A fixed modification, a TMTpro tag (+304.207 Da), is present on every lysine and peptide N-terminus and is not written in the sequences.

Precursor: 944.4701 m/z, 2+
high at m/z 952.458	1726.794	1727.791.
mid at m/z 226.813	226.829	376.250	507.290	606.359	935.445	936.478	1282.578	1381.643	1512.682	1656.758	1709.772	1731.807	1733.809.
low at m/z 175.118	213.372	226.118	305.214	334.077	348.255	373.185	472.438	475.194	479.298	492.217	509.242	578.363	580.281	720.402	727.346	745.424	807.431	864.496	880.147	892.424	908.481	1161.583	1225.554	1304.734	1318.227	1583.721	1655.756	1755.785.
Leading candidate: AMVGGSEPQFAGYNR - confident
PTMs: only the fixed ones; Chemical formula: C76[13C]7H127N21[15N]2O25S; Calculated mass: 1886.9270 Da; Precursor mass error: -0.7 ppm; Bonds covered: 11 of 14; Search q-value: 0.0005; Order not fixed by the main ion series: P8-Q9, G12-N14
Explained peaks: y1 +R = 175.118; y4 +GYN = 509.242; y5 +A = 580.281; y6 +F = 727.346; y8 +PQ = 952.458; y11 +GSE = 1225.554; y12 +G = 1282.578; y13 +V = 1381.643; y14 +M = 1512.682; b1 +A = 376.250; b2 +M = 507.290; b3 +V = 606.359; b5 +GG = 720.402; b6 +S = 807.431; b7 +E = 936.478; b9 +PQ = 1161.583; y4-NH3 = 492.217; a1 = 348.255; a2 = 479.298; a3 = 578.363; a7 = 908.481; PQ internal = 226.118; PQF internal = 373.185; intact tag = 305.214

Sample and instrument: The enzyme used for digestion was trypsin. The mass spectrometer used for acquisition was Orbitrap Fusion Lumos.